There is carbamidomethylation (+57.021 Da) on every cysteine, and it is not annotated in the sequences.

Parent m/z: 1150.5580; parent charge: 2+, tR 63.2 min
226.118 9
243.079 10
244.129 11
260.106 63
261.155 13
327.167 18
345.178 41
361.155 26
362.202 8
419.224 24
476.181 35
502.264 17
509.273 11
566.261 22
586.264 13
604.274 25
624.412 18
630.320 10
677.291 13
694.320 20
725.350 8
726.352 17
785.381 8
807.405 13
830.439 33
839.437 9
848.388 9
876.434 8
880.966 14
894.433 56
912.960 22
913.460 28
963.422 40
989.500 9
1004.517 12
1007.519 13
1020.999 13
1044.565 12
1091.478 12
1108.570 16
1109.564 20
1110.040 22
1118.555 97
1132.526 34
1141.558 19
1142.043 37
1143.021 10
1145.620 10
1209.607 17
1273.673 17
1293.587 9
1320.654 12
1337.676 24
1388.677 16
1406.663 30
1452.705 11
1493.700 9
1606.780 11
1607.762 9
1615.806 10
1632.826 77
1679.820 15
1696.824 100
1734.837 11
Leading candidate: MQTDKPFDQTTISLQM(ox)GTNK
Conf.: 0.99
Alternative assignments: -
Modified residues: oxidation on M16; Monoisotopic mass: 2299.0824 Da; Protein's organism: Homo sapiens
What each peak is:
226.118 9 ?
243.079 10 b2-NH3
244.129 11 y2-NH3
260.106 63 b2
261.155 13 y2
327.167 18 ?
345.178 41 y3-NH3
361.155 26 b3
362.202 8 y3
419.224 24 y4
476.181 35 b4
502.264 17 y5-CH4SO
509.273 11 ?
566.261 22 y5
586.264 13 b5-H2O
604.274 25 b5
624.412 18 ?
630.320 10 y6-CH4SO
677.291 13 y6-NH3
694.320 20 y6
725.350 8 ?
726.352 17 ?
785.381 8 ?
807.405 13 y7
830.439 33 y8-CH4SO
839.437 9 ?
848.388 9 b7
876.434 8 y8-H2O
880.966 14 y16-CH4SO++
894.433 56 y8
912.960 22 y16++
913.460 28 y16++ isotope
963.422 40 b8
989.500 9 y9-H2O
1004.517 12 ?
1007.519 13 y9
1020.999 13 y18++
1044.565 12 y10-CH4SO
1091.478 12 b9
1108.570 16 y10
1109.564 20 ?
1110.040 22 ?
1118.555 97 p-CH4SO++
1132.526 34 ?
1141.558 19 ?
1142.043 37 p-NH3++
1143.021 10 ?
1145.620 10 y11-CH4SO
1209.607 17 y11
1273.673 17 y12-CH4SO
1293.587 9 b11
1320.654 12 y12-NH3
1337.676 24 y12
1388.677 16 ?
1406.663 30 b12
1452.705 11 y13
1493.700 9 b13
1606.780 11 b14
1607.762 9 ?
1615.806 10 ?
1632.826 77 y15-CH4SO
1679.820 15 ?
1696.824 100 y15
1734.837 11 b15

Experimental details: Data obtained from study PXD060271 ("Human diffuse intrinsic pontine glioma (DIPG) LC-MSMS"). Taxonomy: Homo sapiens. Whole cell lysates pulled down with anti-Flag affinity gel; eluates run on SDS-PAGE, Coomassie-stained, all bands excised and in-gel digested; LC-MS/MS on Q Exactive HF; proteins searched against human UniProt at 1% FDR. The sample: material: cells; extract: anti-Flag immunoprecipitation. The peptides result from digestion with trypsin. Mass spectrometer: Q Exactive HF. Fragmentation method: HCD.